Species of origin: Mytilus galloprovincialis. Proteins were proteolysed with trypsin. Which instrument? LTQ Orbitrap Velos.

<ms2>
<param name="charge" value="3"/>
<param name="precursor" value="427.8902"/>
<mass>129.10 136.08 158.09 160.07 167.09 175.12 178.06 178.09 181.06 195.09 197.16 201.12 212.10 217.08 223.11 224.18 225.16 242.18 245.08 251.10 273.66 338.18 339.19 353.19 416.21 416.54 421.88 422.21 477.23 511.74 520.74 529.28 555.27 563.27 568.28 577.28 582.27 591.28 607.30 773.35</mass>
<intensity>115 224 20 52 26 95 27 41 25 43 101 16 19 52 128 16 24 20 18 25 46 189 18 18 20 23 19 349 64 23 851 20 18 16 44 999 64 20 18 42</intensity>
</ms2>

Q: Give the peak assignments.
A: 175.12 y1 +R | 273.66 y4 2+ +TNR | 338.18 y5 2+ +E | 477.23 y7 2+ +YD | 520.74 y8 2+ +S | 577.28 y9 2+ +L | 242.18 b2 +KL | 607.30 b5 +SYD | 158.09 y1-NH3 | 529.28 y4-NH3 | 773.35 y6-NH3 | 511.74 y8-H2O 2+ | 568.28 y9-H2O 2+ | 224.18 b2-H2O | 225.16 b2-NH3 | 421.88 precursor-H2O 3+ | 422.21 precursor-NH3 3+ | 201.12 internal LS | 217.08 internal DE-CO | 223.11 internal SY-CO | 245.08 internal DE | 251.10 internal SY | 136.08 imm. Y

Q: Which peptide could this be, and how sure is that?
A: KLSYDETNRR
Confidence in the match: 0.99

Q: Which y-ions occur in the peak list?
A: y1, y4, y5, y7, y8 and y9.

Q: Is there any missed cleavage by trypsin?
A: Cleavage was missed after K1 and R9, for a total of 2.

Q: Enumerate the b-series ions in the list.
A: b2 and b5.